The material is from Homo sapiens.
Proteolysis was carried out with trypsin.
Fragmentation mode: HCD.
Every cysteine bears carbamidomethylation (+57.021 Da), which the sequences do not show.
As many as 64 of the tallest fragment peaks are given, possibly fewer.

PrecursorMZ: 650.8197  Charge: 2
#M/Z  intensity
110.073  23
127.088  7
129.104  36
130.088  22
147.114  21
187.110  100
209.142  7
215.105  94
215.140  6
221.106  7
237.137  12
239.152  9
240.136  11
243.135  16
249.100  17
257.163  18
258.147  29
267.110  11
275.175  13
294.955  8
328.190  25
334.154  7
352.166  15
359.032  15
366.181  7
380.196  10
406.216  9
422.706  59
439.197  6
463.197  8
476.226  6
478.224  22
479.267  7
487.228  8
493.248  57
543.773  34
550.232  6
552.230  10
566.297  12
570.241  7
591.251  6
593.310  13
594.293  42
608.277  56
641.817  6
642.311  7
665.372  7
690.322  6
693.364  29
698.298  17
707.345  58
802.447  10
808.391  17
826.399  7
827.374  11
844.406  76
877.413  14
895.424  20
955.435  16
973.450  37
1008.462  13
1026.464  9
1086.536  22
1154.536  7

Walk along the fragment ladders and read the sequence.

Precursor: m/z 650.8197; charge: 2+; neutral mass: 1299.625 Da.

Starting from water plus a proton (19.018), the y series reads from the C-terminus:
y1 147.114: +128.096 = K
y2 275.175: +128.061 = Q
y3 406.216: +131.041 = M
y4 493.248: +87.032 = S
y5 608.277: +115.029 = D
y6 707.345: +99.068 = V
y7 844.406: +137.061 = H
y8 973.450: +129.044 = tentatively E
y9 1086.536: +113.086 = L/I
From the last y ion to the whole peptide (MH+): 214.10 = a gap that may be D + V (this step gives no order)

The b-ion series, read from the N-terminus, with a start of 1.007 (one proton):
b2 215.105: +214.098 = a gap that may be D + V (this step gives no order)
b3 328.190: +113.085 = L/I
b5 594.293: +266.103 = a gap that may be E + H (this step gives no order)
b6 693.364: +99.071 = V
b7 808.391: +115.027 = D
b8 895.424: +87.033 = S
b9 1026.464: +131.040 = M
b10 1154.536: +128.072 = Q
Remaining mass between the last b ion and MH+ - H2O: 128.09 = K

The steps fix {214.098}L{129.044}HVDSMQK, where a mass stands for residues that they leave open. Mass does not tell L from I, so L stands for either.

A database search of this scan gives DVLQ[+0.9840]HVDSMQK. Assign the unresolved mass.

Gap 214.098 -> DV (214.095)
Gap 129.044 -> Q[+0.9840] (129.043)
The whole peptide comes to 1299.613 Da, against 1299.625 measured.

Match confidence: almost certain, 99%
Identified fragments: 110.073 = imm H, 129.104 = y1-H2O, 130.088 = y1-NH3, 147.114 = y1, 187.110 = a2, 209.142 = int HV-CO, 215.105 = b2, 215.140 = int LQ[+0.9840]-CO, 237.137 = int HV, 243.135 = int LQ[+0.9840], 257.163 = y2-H2O, 258.147 = y2-NH3, 267.110 = int Q[+0.9840]H, 275.175 = y2, 328.190 = b3, 352.166 = int HVD, 366.181 = int Q[+0.9840]HV, 380.196 = int LQ[+0.9840]H, 406.216 = y3, 422.706 = y7^2+, 439.197 = int HVDS, 476.226 = y4-NH3, 478.224 = y8-H2O^2+, 479.267 = int VLQ[+0.9840]H, 487.228 = y8^2+, 493.248 = y4, 543.773 = y9^2+, 566.297 = a5, 591.251 = y5-NH3, 593.310 = y10^2+, 594.293 = b5, 608.277 = y5, 641.817 = precursor-H2O^2+, 642.311 = precursor-NH3^2+, 665.372 = a6, 690.322 = y6-NH3, 693.364 = b6, 707.345 = y6, 808.391 = b7, 826.399 = y7-H2O, 827.374 = y7-NH3, 844.406 = y7, 877.413 = b8-H2O, 895.424 = b8, 955.435 = y8-H2O, 973.450 = y8, 1008.462 = b9-H2O, 1026.464 = b9, 1086.536 = y9, 1154.536 = b10